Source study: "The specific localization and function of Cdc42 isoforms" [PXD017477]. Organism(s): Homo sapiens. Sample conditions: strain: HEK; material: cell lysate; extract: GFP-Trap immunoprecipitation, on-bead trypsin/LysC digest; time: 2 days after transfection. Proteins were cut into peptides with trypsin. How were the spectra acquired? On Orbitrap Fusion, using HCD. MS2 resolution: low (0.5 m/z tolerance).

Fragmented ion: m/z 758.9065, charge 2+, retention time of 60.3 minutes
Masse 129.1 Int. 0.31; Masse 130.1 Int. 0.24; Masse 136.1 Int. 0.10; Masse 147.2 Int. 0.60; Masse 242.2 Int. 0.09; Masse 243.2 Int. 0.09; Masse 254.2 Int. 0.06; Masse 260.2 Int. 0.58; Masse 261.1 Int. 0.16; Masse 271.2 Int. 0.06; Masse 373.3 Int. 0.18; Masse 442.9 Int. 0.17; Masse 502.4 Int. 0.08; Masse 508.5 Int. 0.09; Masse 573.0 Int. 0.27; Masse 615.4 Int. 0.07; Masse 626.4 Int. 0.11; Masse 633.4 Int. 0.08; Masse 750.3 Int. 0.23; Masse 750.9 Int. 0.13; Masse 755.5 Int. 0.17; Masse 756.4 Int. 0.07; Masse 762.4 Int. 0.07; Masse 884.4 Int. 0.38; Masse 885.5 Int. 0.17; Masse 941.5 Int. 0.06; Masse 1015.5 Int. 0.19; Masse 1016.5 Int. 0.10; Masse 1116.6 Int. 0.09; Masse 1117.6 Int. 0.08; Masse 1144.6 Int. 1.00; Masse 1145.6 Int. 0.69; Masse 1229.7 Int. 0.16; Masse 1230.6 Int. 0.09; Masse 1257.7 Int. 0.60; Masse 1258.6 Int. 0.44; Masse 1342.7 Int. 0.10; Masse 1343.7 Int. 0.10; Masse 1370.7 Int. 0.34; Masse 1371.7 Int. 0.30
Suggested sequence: NRELLEEMEILK 99%
Formula: C65H113N17O22S
Calculated mass: 1515.7967 Da
Precursor mass error: +1.2 ppm
Explained intensity: 89%
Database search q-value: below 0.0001
Protein match: Serine/threonine-protein kinase MRCK beta (CDC42BPB, Q9Y5S2)
Position in protein: 918-929
Species: Homo sapiens
Residues the ladder does not order: N1-R2
Annotated peaks:
129.1,y1-H2O
147.2,y1
242.2,y2-H2O
254.2,b2-NH3
260.2,y2
271.2,b2
373.3,y3
442.9,b7²⁺
502.4,y4
508.5,b8²⁺
573.0,b9²⁺
615.4,y5-H2O
626.4,b5
633.4,y5
750.3,parent-H2O²⁺
755.5,b6
756.4,b6+i
762.4,y6
884.4,b7
885.5,b7+i
1015.5,b8
1016.5,b8+i
1116.6,a9
1117.6,y9
1144.6,b9
1145.6,b9+i
1229.7,y10-NH3 or a10
1257.7,b10
1258.6,b10+i
1342.7,a11
1370.7,b11
1371.7,b11+i